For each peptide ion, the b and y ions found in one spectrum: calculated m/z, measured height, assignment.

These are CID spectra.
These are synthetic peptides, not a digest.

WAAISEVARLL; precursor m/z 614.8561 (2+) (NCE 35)
[245.186,12] (y2)
[258.124,18] (b2)
[329.161,42] (b3)
[401.287,26] (y3)
[442.245,23] (b4)
[472.324,32] (y4)
[486.298,5] (y9++)
[492.767,98] (b9++)
[521.816,18] (y10++)
[529.277,6] (b5)
[549.309,85] (b10++)
[571.393,30] (y5)
[658.320,7] (b6)
[700.435,20] (y6)
[757.388,11] (b7)
[787.467,100] (y7)
[828.425,10] (b8)
[900.551,30] (y8)
[971.588,49] (y9)
[984.526,43] (b9)
[1042.625,5] (y10)
[1097.610,9] (b10)

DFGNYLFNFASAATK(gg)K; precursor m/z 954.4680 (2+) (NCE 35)
[320.124,4] (b3)
[389.251,22] (y2)
[434.167,7] (b4)
[469.259,3] (y8++)
[490.298,29] (y3)
[526.280,10] (y9++)
[561.336,17] (y4)
[597.230,30] (b5)
[599.814,5] (y10++)
[632.373,27] (y5)
[656.356,4] (y11++)
[710.314,24] (b6)
[719.405,60] (y6)
[737.888,13] (y12++)
[790.442,61] (y7)
[794.910,18] (y13++)
[823.420,44] (y14++)
[857.383,31] (b7)
[881.415,9] (b15++)
[896.954,60] (y15++)
[937.510,81] (y8)
[971.426,4] (b8)
[1051.553,82] (y9)
[1118.494,8] (b9)
[1189.531,9] (b10)
[1198.621,100] (y10)
[1276.563,8] (b11)
[1311.706,57] (y11)
[1347.600,3] (b12)
[1418.638,3] (b13)
[1474.769,17] (y12)
[1519.685,7] (b14)
[1588.812,2] (y13)
[1645.833,4] (y14)
[1761.823,3] (b15)

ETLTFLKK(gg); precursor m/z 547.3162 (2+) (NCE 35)
[231.098,8] (b2)
[261.156,29] (y1)
[325.205,1] (y4++)
[344.182,4] (b3)
[375.729,5] (y5++)
[389.251,60] (y2)
[417.242,1] (b7++)
[432.271,15] (y6++)
[445.229,12] (b4)
[482.795,4] (y7++)
[502.335,95] (y3)
[592.298,6] (b5)
[649.403,100] (y4)
[705.382,8] (b6)
[750.451,73] (y5)
[833.477,6] (b7)
[863.535,28] (y6)

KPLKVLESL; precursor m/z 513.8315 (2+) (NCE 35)
[219.134,26] (y2)
[226.155,9] (b2)
[339.239,12] (b3)
[340.247,4] (b6++)
[348.177,9] (y3)
[404.768,10] (b7++)
[448.284,40] (b8++)
[449.784,61] (y8++)
[461.261,5] (y4)
[467.334,8] (b4)
[560.329,4] (y5)
[566.402,15] (b5)
[679.487,23] (b6)
[688.424,11] (y6)
[801.508,17] (y7)
[808.529,39] (b7)
[895.561,5] (b8)
[898.561,100] (y8)